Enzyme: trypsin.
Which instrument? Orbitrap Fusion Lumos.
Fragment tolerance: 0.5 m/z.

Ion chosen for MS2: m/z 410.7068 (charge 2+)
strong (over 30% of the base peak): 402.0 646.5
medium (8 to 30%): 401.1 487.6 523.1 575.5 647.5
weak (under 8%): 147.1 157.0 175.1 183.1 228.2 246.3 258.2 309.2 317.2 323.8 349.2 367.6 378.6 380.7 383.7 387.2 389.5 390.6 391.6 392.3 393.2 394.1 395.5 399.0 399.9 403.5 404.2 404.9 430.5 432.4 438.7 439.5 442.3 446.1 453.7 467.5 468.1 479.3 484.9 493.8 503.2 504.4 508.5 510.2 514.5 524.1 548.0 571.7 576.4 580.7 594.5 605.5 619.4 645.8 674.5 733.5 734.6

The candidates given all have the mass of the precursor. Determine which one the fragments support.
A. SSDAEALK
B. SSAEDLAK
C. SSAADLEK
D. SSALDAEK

C fits best. b and y ion matches: 7 for A, 10 for B, 13 for C and 9 for D.

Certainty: 95%
Fragment annotation:
175.1	b2
228.2	b3-H2O
317.2	b4
389.5	y3
402.0	p-H2O^2+
504.4	y4
575.5	y5
576.4	y5 isotope
646.5	y6
647.5	y6 isotope
674.5	b7
733.5	y7
734.6	y7 isotope